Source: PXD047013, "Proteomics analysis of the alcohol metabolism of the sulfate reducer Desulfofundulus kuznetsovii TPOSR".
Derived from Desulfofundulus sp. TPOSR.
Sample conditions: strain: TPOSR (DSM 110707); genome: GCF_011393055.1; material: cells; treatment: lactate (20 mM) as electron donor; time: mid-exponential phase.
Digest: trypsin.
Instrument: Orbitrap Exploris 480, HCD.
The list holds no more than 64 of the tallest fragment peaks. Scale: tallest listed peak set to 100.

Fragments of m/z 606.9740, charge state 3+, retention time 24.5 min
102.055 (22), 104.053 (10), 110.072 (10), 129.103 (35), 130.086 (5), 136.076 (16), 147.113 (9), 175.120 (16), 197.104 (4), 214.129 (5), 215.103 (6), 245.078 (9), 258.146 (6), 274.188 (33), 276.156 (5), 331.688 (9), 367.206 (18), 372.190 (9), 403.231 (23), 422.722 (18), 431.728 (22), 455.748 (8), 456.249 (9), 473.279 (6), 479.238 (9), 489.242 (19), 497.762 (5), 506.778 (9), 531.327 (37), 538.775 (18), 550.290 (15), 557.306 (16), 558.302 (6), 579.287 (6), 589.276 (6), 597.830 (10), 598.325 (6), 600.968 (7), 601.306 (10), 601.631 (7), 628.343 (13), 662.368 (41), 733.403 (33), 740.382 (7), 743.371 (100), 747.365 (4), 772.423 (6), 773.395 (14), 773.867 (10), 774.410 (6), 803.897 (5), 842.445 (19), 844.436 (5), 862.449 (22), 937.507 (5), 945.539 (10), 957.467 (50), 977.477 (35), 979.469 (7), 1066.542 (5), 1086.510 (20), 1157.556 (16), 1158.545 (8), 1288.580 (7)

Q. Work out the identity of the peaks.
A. 175.120 y1; 274.188 y2; 403.231 y3; 531.327 y4; 662.368 y5; 331.688 y5^2; 733.403 y6; 367.206 y6^2; 862.449 y7; 431.728 y7^2; 977.477 y8; 489.242 y8^2; 538.775 y9^2; 214.129 b2; 557.306 b5; 628.343 b6; 743.371 b7; 372.190 b7^2; 842.445 b8; 957.467 b9; 479.238 b9^2; 1086.510 b10; 1157.556 b11; 1288.580 b12; 844.436 y7-H2O; 422.722 y7-H2O^2; 197.104 b2-NH3; 600.968 precursor-H2O^3; 215.103 int DV; 245.078 int DE; 258.146 int KE; 102.055 immonium E; 104.053 immonium M; 601.306 precursor-H2O^3 iso1

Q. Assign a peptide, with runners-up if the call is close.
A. GRLTEADVDEAMKEVR - 0.99